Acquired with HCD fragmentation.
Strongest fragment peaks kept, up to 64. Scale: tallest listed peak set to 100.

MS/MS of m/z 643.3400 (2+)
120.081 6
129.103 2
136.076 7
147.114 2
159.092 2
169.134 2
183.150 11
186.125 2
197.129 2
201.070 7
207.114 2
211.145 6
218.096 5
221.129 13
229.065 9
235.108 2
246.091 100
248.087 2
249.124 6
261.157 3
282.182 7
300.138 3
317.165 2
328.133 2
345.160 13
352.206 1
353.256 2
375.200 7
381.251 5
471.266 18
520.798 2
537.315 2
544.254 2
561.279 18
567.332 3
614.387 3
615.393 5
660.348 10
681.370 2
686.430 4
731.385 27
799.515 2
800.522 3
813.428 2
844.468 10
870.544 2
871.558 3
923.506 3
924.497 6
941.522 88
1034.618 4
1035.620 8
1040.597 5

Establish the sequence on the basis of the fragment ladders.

At charge 2+, a precursor m/z of 643.3400 gives a neutral mass of 1284.665 Da.

Stepping through the y ions from the C-terminus, beginning from water plus a proton (19.018):
y1 147.114: +128.096 = K
y(n) 261.157: +114.043 = maybe N, or G + G
y(n) 375.200: +114.043 = N
y(n) 561.279: +186.079 = W
y(n) 660.348: +99.069 = V
y(n) 731.385: +71.037 = A
y(n) 844.468: +113.083 = L/I
y(n) 941.522: +97.054 = P
y(n) 1040.597: +99.075 = V
MH+ - last y ion: 245.08 = a mass that would fit M + N

Stepping through the b ions from the N-terminus, beginning from a proton (1.007):
b2 246.091: +245.084 = a mass that would fit M + N
b3 345.160: +99.069 = V

These singly charged ions give only part of the sequence: {245.084}VPLAVWN{114.043}K. Mass does not tell L from I, so L stands for either.

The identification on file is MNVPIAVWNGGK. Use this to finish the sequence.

MN weighs 245.083, for the gap of 245.084.
GG weighs 114.043, for the gap of 114.043.
Total: 1284.665 Da calculated, 1284.665 Da from the precursor.

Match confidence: 0.99
Fragment matches:
b2: 246.091
y9: 941.522
y7: 731.385
y5: 561.279
y9++: 471.266
b3: 345.160
int(PI-CO): 183.150
y8: 844.468
y6: 660.348
b2-NH3: 229.065
y4: 375.200
int(PIA): 282.182
int(PI): 211.145
y9-NH3: 924.497
y10: 1040.597
int(VPIA): 381.251
a2: 218.096
y3: 261.157
int(PIAVW): 567.332
y1-H2O: 129.103
y5-NH3: 544.254
int(PIAVWN): 681.370
y2-H2O: 186.125
a3: 317.165
int(VP): 197.129
int(VP-CO): 169.134
y10++: 520.798
b3-NH3: 328.133
y1: 147.114
immonium W: 159.092